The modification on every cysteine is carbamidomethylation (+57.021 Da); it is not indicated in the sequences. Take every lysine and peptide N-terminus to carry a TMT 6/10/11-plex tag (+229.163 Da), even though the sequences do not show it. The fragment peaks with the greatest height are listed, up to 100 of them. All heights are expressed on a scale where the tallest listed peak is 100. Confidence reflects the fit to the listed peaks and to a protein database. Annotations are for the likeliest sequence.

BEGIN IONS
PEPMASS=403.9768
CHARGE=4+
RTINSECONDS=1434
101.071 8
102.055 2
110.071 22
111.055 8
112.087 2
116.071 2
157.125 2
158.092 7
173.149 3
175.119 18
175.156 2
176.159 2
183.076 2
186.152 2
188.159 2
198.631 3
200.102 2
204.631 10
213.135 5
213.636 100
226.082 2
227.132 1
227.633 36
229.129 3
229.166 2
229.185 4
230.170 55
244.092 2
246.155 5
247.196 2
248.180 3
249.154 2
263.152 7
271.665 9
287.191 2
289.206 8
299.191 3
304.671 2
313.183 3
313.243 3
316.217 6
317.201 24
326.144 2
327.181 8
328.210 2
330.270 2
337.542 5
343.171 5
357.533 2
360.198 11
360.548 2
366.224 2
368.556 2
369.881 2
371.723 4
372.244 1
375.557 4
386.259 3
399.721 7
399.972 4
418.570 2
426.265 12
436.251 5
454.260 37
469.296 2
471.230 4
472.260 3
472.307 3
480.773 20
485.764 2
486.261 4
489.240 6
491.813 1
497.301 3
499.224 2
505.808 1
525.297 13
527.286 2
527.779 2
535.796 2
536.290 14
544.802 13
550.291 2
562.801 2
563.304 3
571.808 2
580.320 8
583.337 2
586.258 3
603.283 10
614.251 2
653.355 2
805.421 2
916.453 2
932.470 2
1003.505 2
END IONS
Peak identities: 101.071 is imm(Q); 102.055 is imm(E); 110.071 is imm(H); 112.087 is imm(R-NH3); 158.092 is y1-NH3+; 175.119 is y1+; 200.102 is internal AQ; 226.082 is internal NE-H2O; 227.633 is b2++; 229.129 is y2-NH3+; 230.170 is whole tag; 244.092 is internal NE; 246.155 is y2+; 263.152 is b3++; 289.206 is a1+; 317.201 is b1+; 327.181 is b4++; 337.542 is b5+++; 343.171 is y3-NH3+; 360.198 is y3+; 375.557 is b6+++; 399.721 is p-NH3++++; 399.972 is p-NH3++++ 13C; 418.570 is b7+++; 426.265 is a2+; 436.251 is b2-H2O+; 454.260 is b2+; 471.230 is y4-H2O+; 472.260 is y6-NH3++; 472.307 is internal KN; 480.773 is y6++; 489.240 is y4+; 497.301 is a3+; 505.808 is b5++; 525.297 is b3+; 535.796 is y7-H2O++; 536.290 is y7-NH3++; 544.802 is y7++; 571.808 is y8-NH3++; 580.320 is y8++; 586.258 is y5-NH3+; 603.283 is y5+; 653.355 is b4+
Best hit: SHAQKNENAR
Reliability: 99%
Competing matches: none in contention
Modified residues: only the fixed ones
Calculated mass: 1611.8847 Da
Precursor mass error: -4.1 ppm
Explained intensity: 63%
Source protein: Myosin-9 (Myh9, Q8VDD5)
Residues: 1771-1780
Species: Mus musculus
Neutral mass: 1611.878 Da
Residues the ladder does not order: none

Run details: Sample organism: Mus musculus. Sample conditions: material: CD4+ T cell blasts; extract: streptavidin affinity purification; mixed: p110δ-AviTag vs control pull-down, unstimulated vs TCR-stimulated. enzyme=trypsin. Instrument and fragmentation method: Q Exactive Plus, HCD.